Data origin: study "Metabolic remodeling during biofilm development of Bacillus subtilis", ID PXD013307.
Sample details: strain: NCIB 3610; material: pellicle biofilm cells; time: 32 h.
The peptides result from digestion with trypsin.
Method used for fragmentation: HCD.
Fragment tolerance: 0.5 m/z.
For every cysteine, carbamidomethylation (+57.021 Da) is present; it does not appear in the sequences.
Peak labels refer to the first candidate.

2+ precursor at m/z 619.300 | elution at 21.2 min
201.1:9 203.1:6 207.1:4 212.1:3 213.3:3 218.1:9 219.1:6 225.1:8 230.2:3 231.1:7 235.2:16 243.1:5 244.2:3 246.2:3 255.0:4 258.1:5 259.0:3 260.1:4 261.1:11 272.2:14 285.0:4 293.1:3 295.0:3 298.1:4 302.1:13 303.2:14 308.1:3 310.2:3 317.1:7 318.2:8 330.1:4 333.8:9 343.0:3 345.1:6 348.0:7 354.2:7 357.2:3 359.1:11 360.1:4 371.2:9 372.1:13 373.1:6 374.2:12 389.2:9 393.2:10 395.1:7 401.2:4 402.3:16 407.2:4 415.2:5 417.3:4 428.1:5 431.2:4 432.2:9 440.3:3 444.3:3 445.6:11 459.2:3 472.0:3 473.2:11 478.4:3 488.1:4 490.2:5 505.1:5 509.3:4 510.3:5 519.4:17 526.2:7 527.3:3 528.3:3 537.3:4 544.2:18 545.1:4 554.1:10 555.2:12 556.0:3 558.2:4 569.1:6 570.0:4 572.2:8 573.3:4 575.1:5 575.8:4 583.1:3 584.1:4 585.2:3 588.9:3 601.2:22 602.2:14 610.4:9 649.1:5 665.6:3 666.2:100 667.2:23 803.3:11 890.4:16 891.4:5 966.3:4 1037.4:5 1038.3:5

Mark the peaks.
| m/z | ion |
|---|---|
| 272.2 | y2+ +PR |
| 432.2 | y3+ +C |
| 666.2 | y5+ +PH |
| 333.8 | y5++ |
| 803.3 | y6+ +H |
| 402.3 | y6++ |
| 890.4 | y7+ +S |
| 445.6 | y7++ |
| 1037.4 | y8+ +F |
| 519.4 | y8++ |
| 201.1 | b2+ +SL |
| 348.0 | b3+ +F |
| 572.2 | b5+ +SH |
| 966.3 | b8+ +PHC |
| 415.2 | y3-NH3+ |
| 330.1 | b3-H2O+ |
| 417.3 | b4-H2O+ |
| 554.1 | b5-H2O+ |
| 407.2 | a4+ |
| 610.4 | precursor-H2O++ |
| 667.2 | y5+ 13C |
| 891.4 | y7+ 13C |

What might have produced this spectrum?
#1 SLFSHPHCPR (confident, 99%)

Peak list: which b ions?
b2, b3, b5 and b8.